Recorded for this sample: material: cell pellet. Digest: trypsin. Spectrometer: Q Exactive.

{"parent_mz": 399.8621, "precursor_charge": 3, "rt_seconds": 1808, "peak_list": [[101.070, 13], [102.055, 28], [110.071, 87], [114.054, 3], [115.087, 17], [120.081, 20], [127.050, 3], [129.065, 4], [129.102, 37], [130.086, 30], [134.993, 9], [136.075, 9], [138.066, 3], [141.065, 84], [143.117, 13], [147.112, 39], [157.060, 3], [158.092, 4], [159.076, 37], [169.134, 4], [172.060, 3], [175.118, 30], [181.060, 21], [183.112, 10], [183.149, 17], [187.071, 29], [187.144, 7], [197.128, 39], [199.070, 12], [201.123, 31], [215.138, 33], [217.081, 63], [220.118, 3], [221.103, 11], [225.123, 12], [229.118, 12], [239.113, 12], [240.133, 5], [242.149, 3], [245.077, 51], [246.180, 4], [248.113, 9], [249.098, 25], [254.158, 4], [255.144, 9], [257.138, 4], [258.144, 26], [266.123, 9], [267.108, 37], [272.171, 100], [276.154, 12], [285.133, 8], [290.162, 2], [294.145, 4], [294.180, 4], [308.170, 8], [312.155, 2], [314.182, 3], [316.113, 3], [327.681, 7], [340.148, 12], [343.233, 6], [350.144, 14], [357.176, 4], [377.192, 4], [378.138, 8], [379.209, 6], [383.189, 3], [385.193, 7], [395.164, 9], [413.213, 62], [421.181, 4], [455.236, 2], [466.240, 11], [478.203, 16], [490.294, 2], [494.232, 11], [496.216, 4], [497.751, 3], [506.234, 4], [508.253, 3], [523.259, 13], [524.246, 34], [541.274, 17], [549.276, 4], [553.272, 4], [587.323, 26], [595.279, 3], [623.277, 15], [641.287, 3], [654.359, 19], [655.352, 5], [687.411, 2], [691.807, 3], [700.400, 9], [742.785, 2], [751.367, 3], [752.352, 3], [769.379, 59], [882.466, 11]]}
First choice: ADELDLQHEK
Reliability: very strong
Mods: none
Molecular formula: C50H80N14O20
Monoisotopic mass: 1196.5673 Da
Share of listed intensity explained: 39%
Bonds covered: 8 of 9
Protein match: Aldehyde oxidase/xanthine dehydrogenase a/b hammerhead domain-containing protein (HMPREF9195_01260, A0AA87TGM8)
Location: 561-570
Precursor neutral mass: 1196.564 Da
Residues the ladder does not order: A1-D2
Peaks accounted for: 147.112 = y1, 276.154 = y2, 413.213 = y3, 541.274 = y4, 654.359 = y5, 327.681 = y5++, 769.379 = y6, 385.193 = y6++, 882.466 = y7, 187.071 = b2, 316.113 = b3, 129.102 = y1-H2O, 130.086 = y1-NH3, 258.144 = y2-H2O, 523.259 = y4-H2O, 524.246 = y4-NH3, 751.367 = y6-H2O, 752.352 = y6-NH3, 159.076 = a2, 357.176 = DLQ internal, 379.209 = LQH internal, 395.164 = QHE internal, 494.232 = DLQH internal, 508.253 = LQHE internal, 101.070 = imm Q, 102.055 = imm E, 110.071 = imm H